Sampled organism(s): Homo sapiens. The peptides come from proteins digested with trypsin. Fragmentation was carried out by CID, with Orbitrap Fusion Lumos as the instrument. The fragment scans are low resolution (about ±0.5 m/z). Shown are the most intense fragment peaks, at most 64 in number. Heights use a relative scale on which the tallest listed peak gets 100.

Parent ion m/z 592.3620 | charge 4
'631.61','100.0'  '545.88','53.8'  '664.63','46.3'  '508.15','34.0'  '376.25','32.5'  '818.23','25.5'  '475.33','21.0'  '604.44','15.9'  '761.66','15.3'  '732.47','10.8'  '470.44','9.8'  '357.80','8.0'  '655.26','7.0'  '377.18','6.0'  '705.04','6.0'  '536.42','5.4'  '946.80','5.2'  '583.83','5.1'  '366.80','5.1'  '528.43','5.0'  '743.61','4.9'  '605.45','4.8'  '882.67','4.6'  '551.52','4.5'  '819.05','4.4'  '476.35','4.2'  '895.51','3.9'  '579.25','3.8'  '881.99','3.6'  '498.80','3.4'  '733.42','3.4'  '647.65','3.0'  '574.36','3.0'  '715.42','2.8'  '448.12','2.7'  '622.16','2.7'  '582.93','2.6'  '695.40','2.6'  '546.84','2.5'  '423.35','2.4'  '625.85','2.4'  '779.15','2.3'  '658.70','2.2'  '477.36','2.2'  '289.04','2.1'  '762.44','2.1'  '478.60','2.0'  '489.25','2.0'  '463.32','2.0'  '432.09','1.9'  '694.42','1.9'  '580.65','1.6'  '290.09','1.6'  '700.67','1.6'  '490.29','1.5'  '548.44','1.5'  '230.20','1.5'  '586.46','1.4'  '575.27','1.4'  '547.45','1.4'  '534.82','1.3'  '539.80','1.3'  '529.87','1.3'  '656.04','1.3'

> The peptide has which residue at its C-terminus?
Lysine, K.

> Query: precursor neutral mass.
Neutral mass = 4 × (m/z − 1.00728) = 2365.419 Da.

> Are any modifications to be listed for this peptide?
Yes, this peptide has a TMT 6/10/11-plex tag on the N-terminus, a TMT 6/10/11-plex tag on K5 and a TMT 6/10/11-plex tag on K14.

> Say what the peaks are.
{"376.25": "y1", "377.18": "y1 13C", "470.44": "b8+++", "475.33": "y2", "476.35": "y2 13C", "508.15": "b9+++", "545.88": "b10+++", "579.25": "b3", "604.44": "y3", "605.45": "y3 13C", "631.61": "b12+++", "664.63": "b13+++", "705.04": "b8++", "715.42": "y4-NH3", "732.47": "y4", "733.42": "y4 13C", "761.66": "b9++", "818.23": "b10++", "881.99": "b11++"}

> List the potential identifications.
{"[+229.1629]-VHIDK[+229.1629]LEDILQEVK[+229.1629]": 0.99}